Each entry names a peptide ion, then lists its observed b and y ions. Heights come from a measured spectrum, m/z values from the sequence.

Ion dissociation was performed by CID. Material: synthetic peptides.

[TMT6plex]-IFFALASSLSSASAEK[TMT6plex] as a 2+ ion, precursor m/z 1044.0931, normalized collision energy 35
1744.932   17% <y(15)>; 1711.910   8% <b(15)>; 1597.864   11% <y(14)>; 1582.868   1% <b(14)>; 1511.831   3% <b(13)>;
1450.795   18% <y(13)>; 1424.799   4% <b(12)>; 1379.758   28% <y(12)>; 1353.762   3% <b(11)>; 1266.674   75% <y(11)>;
1195.637   63% <y(10)>; 1179.698   4% <b(9)>; 1108.605   34% <y(9)>; 1066.613   5% <b(8)>; 1021.573   35% <y(8)>;
979.581   39% <b(7)>; 908.489   90% <y(7)>; 892.549   59% <b(6)>; 872.970   4% <y(15)(2+)>; 821.512   100% <b(5)>;
799.435   2% <y(14)(2+)>; 734.425   14% <y(5)>; 725.901   1% <y(13)(2+)>; 708.428   54% <b(4)>; 663.387   22% <y(4)>;
637.391   33% <b(3)>; 576.355   8% <y(3)>; 505.318   9% <y(2)>; 490.323   20% <b(2)>; 376.276   14% <y(1)>;
343.254   11% <b(1)>

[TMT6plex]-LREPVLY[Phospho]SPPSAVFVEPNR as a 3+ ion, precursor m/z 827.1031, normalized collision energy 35
1851.904   2% <y(16)>; 1718.908   1% <b(13)>; 1655.783   10% <y(14)>; 1542.699   7% <y(13)>; 1299.669   16% <y(12)>;
1267.665   57% <b(8)>; 1212.637   80% <y(11)>; 1180.633   11% <b(7)>; 1153.095   8% <b(18)(2+)>; 1115.584   79% <y(10)>;
1096.074   2% <b(17)(2+)>; 1069.028   3% <y(18)(2+)>; 1047.547   52% <b(16)(2+)>; 1018.532   17% <y(9)>; 990.977   3% <y(17)(2+)>;
983.026   28% <b(15)(2+)>; 937.603   14% <b(6)>; 933.492   38% <b(14)(2+)>; 931.500   23% <y(8)>; 926.456   8% <y(16)(2+)>;
877.929   1% <y(15)(2+)>; 860.462   63% <y(7)>; 810.423   15% <b(12)(2+)>; 774.905   9% <b(11)(2+)>; 771.853   5% <y(13)(2+)>;
761.394   70% <y(6)>; 731.389   8% <b(10)(2+)>; 725.451   3% <b(4)>; 682.862   19% <b(9)(2+)>; 650.338   3% <y(12)(2+)>;
634.336   100% <b(8)(2+)>; 628.398   20% <b(3)>; 614.326   22% <y(5)>; 606.822   89% <y(11)(2+)>; 590.820   42% <b(7)(2+)>;
558.296   8% <y(10)(2+)>; 515.257   21% <y(4)>; 499.355   11% <b(2)>; 469.305   38% <b(6)(2+)>; 412.763   36% <b(5)(2+)>;
386.215   37% <y(3)>; 363.229   5% <b(4)(2+)>; 343.254   4% <b(1)>; 314.703   5% <b(3)(2+)>

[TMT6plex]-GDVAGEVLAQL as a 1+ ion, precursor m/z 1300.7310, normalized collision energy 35
1169.636   100% <b(10)>; 1041.578   100% <b(9)>; 970.541   98% <b(8)>; 857.457   76% <b(7)>; 758.388   66% <b(6)>;
629.346   10% <b(5)>; 572.324   15% <b(4)>; 501.287   9% <b(3)>; 402.219   11% <b(2)>

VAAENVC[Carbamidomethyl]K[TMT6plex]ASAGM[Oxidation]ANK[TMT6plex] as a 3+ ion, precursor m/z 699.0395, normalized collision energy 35
1387.720   1% <b(12)>; 1330.699   3% <b(11)>; 1259.661   4% <b(10)>; 1172.630   4% <b(9)>; 1101.592   4% <b(8)>;
998.521   1% <y(15)(2+)>; 994.519   12% <y(8)>; 963.003   8% <y(14)(2+)>; 927.484   4% <y(13)(2+)>; 923.482   41% <y(7)>;
862.963   26% <y(12)(2+)>; 860.421   32% <b(15)(2+)>; 836.450   36% <y(6)>; 805.942   16% <y(11)(2+)>; 803.400   51% <b(14)(2+)>;
767.881   34% <b(13)(2+)>; 765.413   100% <y(5)>; 756.407   75% <y(10)(2+)>; 744.334   4% <b(7)>; 708.391   12% <y(4)>;
676.392   14% <y(9)(2+)>; 665.853   69% <b(11)(2+)>; 630.334   19% <b(10)(2+)>; 586.818   30% <b(9)(2+)>; 584.304   21% <b(6)>;
561.356   51% <y(3)>; 551.300   12% <b(8)(2+)>; 490.319   63% <y(2)>; 485.235   8% <b(5)>; 462.245   7% <y(7)(2+)>;
418.729   8% <y(6)(2+)>; 383.210   5% <y(5)(2+)>; 376.276   33% <y(1)>; 371.193   4% <b(4)>; 354.699   5% <y(4)(2+)>

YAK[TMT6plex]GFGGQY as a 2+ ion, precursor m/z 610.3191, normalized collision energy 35
1038.557   1% <b(8)>; 985.530   4% <y(7)>; 910.498   15% <b(7)>; 853.477   14% <b(6)>; 796.456   31% <b(5)>;
649.387   7% <b(4)>; 628.273   11% <y(6)>; 592.366   53% <b(3)>; 571.251   6% <y(5)>; 528.787   12% <y(8)(2+)>;
519.782   100% <b(8)(2+)>; 493.269   22% <y(7)(2+)>; 455.753   3% <b(7)(2+)>; 427.242   3% <b(6)(2+)>; 424.183   8% <y(4)>;
398.731   3% <b(5)(2+)>; 367.161   3% <y(3)>; 325.197   1% <b(4)(2+)>; 310.140   5% <y(2)>; 235.108   1% <b(2)>;
182.081   3% <y(1)>

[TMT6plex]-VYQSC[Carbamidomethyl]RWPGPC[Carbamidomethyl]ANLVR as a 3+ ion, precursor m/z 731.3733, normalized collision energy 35
1691.798   1% <b(12)>; 1363.678   1% <b(9)>; 1306.656   20% <b(8)>; 1209.604   5% <b(7)>; 1169.588   23% <y(10)>;
1023.524   8% <b(6)>; 1009.501   74% <b(15)(2+)>; 983.509   87% <y(9)>; 959.966   65% <b(14)(2+)>; 932.441   80% <y(15)(2+)>;
903.424   100% <b(13)(2+)>; 886.456   28% <y(8)>; 867.423   26% <b(5)>; 850.909   9% <y(14)(2+)>; 846.403   19% <b(12)(2+)>;
829.435   17% <y(7)>; 810.884   46% <b(11)(2+)>; 786.880   11% <y(13)(2+)>; 743.364   8% <y(12)(2+)>; 707.393   17% <b(4)>;
682.343   32% <b(9)(2+)>; 663.348   13% <y(11)(2+)>; 653.832   9% <b(8)(2+)>; 620.361   21% <b(3)>; 605.305   28% <b(7)(2+)>;
585.298   6% <y(10)(2+)>; 572.352   10% <y(5)>; 512.266   64% <b(6)(2+)>; 501.314   15% <y(4)>; 492.302   33% <b(2)>;
443.732   7% <y(8)(2+)>; 415.221   7% <y(7)(2+)>; 387.271   6% <y(3)>; 329.239   24% <b(1)>; 274.187   3% <y(2)>

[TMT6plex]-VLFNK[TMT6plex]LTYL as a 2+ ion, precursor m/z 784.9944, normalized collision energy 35
1240.750   29% <y(8)>; 1173.776   2% <b(6)>; 1127.666   21% <y(7)>; 1060.692   3% <b(5)>; 980.598   14% <y(6)>;
866.555   7% <y(5)>; 719.447   34% <b(8)(2+)>; 703.434   6% <b(4)>; 637.915   100% <b(7)(2+)>; 589.391   9% <b(3)>;
587.392   54% <b(6)(2+)>; 530.850   37% <b(5)(2+)>; 442.323   16% <b(2)>; 329.239   19% <b(1)>

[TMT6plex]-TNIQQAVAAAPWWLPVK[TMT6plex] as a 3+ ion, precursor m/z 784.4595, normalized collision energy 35
1225.729   4% <y(8)>; 1197.679   47% <b(10)>; 1154.692   63% <y(7)>; 1126.642   12% <b(9)>; 1057.640   3% <y(6)>;
1055.605   6% <b(8)>; 984.568   7% <b(7)>; 897.517   1% <y(14)(2+)>; 885.499   3% <b(6)>; 871.560   9% <y(5)>;
814.462   2% <b(5)>; 769.458   11% <y(12)(2+)>; 733.940   4% <y(11)(2+)>; 686.403   5% <b(4)>; 685.481   19% <y(4)>;
684.406   4% <y(10)(2+)>; 648.887   5% <y(9)(2+)>; 613.368   7% <y(8)(2+)>; 577.850   38% <y(7)(2+)>; 572.397   100% <y(3)>;
558.345   1% <b(3)>; 475.344   2% <y(2)>; 376.276   16% <y(1)>; 343.244   3% <y(4)(2+)>

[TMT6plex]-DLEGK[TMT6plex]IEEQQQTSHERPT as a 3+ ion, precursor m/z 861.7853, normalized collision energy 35
1628.890   2% <b(10)>; 1582.746   6% <y(13)>; 1500.831   6% <b(9)>; 1469.661   16% <y(12)>; 1372.772   8% <b(8)>;
1340.619   27% <y(11)>; 1243.730   12% <b(7)>; 1211.576   33% <y(10)>; 1184.119   18% <b(16)(2+)>; 1120.079   86% <y(17)(2+)>;
1114.687   14% <b(6)>; 1106.068   59% <b(15)(2+)>; 1083.518   29% <y(9)>; 1063.537   24% <y(16)(2+)>; 1041.547   27% <b(14)(2+)>;
1001.603   10% <b(5)>; 999.016   78% <y(15)(2+)>; 973.018   29% <b(13)(2+)>; 970.505   10% <y(14)(2+)>; 955.459   33% <y(8)>;
929.502   33% <b(12)(2+)>; 878.978   55% <b(11)(2+)>; 827.401   41% <y(7)>; 814.948   63% <b(10)(2+)>; 791.876   2% <y(13)(2+)>;
750.919   57% <b(9)(2+)>; 735.334   2% <y(12)(2+)>; 726.353   35% <y(6)>; 686.890   98% <b(8)(2+)>; 670.813   4% <y(11)(2+)>;
644.345   6% <b(4)>; 639.321   24% <y(5)>; 622.369   100% <b(7)(2+)>; 606.292   4% <y(10)(2+)>; 587.324   47% <b(3)>;
557.847   31% <b(6)(2+)>; 502.262   16% <y(4)>; 501.305   33% <b(5)(2+)>; 458.281   10% <b(2)>; 373.219   16% <y(3)>;
363.680   4% <y(6)(2+)>; 345.197   65% <b(1)>

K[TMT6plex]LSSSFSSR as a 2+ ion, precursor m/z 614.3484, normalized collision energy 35
1053.578   4% <b(8)>; 966.546   4% <b(7)>; 879.514   5% <b(6)>; 870.432   1% <y(8)>; 757.348   3% <y(7)>;
732.445   3% <b(5)>; 645.413   2% <b(4)>; 583.283   100% <y(5)>; 558.381   2% <b(3)>; 527.293   2% <b(8)(2+)>;
496.251   2% <y(4)>; 471.349   3% <b(2)>; 349.183   1% <y(3)>; 175.119   1% <y(1)>

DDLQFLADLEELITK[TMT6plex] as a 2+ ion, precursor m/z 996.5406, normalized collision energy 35
1762.020   6% <y(13)>; 1648.936   23% <y(12)>; 1616.805   36% <b(14)>; 1520.877   31% <y(11)>; 1515.758   71% <b(13)>;
1402.674   51% <b(12)>; 1373.809   39% <y(10)>; 1289.590   34% <b(11)>; 1260.725   68% <y(9)>; 1189.688   56% <y(8)>;
1160.547   27% <b(10)>; 1074.661   92% <y(7)>; 1031.504   27% <b(9)>; 961.577   56% <y(6)>; 918.420   69% <b(8)>;
881.514   6% <y(13)(2+)>; 832.534   57% <y(5)>; 824.972   5% <y(12)(2+)>; 803.393   25% <b(7)>; 760.942   1% <y(11)(2+)>;
732.356   26% <b(6)>; 703.492   56% <y(4)>; 687.408   3% <y(10)(2+)>; 630.866   4% <y(9)(2+)>; 619.272   14% <b(5)>;
590.407   75% <y(3)>; 477.323   100% <y(2)>; 472.204   10% <b(4)>; 376.276   64% <y(1)>; 344.145   8% <b(3)>

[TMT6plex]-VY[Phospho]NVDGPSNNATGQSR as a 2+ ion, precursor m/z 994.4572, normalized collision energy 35
1726.764   1% <b(14)>; 1659.676   2% <y(15)>; 1440.636   2% <b(11)>; 1416.646   1% <y(14)>; 1369.599   2% <b(10)>;
1302.603   2% <y(13)>; 1255.556   2% <b(9)>; 1203.535   7% <y(12)>; 1088.508   96% <y(11)>; 1054.481   1% <b(7)>;
1031.486   5% <y(10)>; 957.428   5% <b(6)>; 934.434   1% <y(9)>; 900.407   100% <b(5)>; 847.402   2% <y(8)>;
785.380   7% <b(4)>; 733.359   4% <y(7)>; 686.311   5% <b(3)>; 619.316   3% <y(6)>; 572.268   2% <b(2)>;
548.279   2% <y(5)>; 447.231   2% <y(4)>; 329.239   2% <b(1)>

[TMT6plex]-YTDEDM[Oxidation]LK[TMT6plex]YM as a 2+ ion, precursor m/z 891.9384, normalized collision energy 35
1390.643   14% <y(9)>; 1289.595   7% <y(8)>; 1174.569   51% <y(7)>; 1113.497   9% <b(7)>; 1045.526   12% <y(6)>;
1000.413   6% <b(6)>; 930.499   41% <y(5)>; 853.378   100% <b(5)>; 817.413   68% <b(9)(2+)>; 783.464   11% <y(4)>;
738.351   19% <b(4)>; 735.881   53% <b(8)(2+)>; 695.825   2% <y(9)(2+)>; 670.380   29% <y(3)>; 645.301   3% <y(8)(2+)>;
609.308   100% <b(3)>; 523.267   1% <y(6)(2+)>; 494.281   6% <b(2)>; 465.753   2% <y(5)(2+)>; 393.234   15% <b(1)>;
313.122   1% <y(2)>

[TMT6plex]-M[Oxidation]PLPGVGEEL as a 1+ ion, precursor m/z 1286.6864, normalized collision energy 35
1155.592   60% <b(9)>; 1026.549   28% <b(8)>; 910.488   88% <y(9)>; 897.507   6% <b(7)>; 840.485   31% <b(6)>;
813.435   3% <y(8)>; 741.417   5% <b(5)>; 700.351   100% <y(7)>; 684.395   1% <b(4)>; 587.342   49% <b(3)>;
474.258   1% <b(2)>; 377.206   6% <b(1)>